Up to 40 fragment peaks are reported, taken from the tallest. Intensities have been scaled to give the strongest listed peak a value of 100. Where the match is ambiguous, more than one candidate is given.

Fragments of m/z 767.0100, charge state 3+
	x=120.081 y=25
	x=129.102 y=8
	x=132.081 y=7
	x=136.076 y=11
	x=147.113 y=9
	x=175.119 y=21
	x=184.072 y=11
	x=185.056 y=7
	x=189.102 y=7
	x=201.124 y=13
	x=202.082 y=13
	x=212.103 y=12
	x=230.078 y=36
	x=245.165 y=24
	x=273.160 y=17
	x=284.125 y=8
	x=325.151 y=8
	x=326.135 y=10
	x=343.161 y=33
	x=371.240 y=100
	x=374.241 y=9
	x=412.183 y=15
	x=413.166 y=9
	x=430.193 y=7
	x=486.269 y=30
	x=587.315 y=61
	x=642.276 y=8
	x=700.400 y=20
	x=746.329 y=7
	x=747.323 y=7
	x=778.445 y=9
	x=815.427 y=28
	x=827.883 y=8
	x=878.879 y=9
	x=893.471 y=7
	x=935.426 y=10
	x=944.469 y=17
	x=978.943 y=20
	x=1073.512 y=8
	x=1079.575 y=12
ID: ASAFNSWFEN[+0.9840]AEEDLTDPVR
ID confidence: 0.70
Other possibilities: ASAFN[+0.9840]SWFENAEEDLTDPVR - 0.20
Organism: Homo sapiens
Neutral mass: 2298.008 Da
Peak labels under the best match: 120.081 is imm(F), 175.119 is y1, 184.072 is int(NS-18), 202.082 is int(NS), 212.103 is b3-18, 371.240 is y3, 486.269 is y4, 587.315 is y5, 700.400 is y6, 746.329 is b7-18, 815.427 is y7, 944.469 is y8, 1073.512 is y9

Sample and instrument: The analysed material came from Homo sapiens. The digest was prepared with trypsin. The technique used to fragment the peptides was HCD.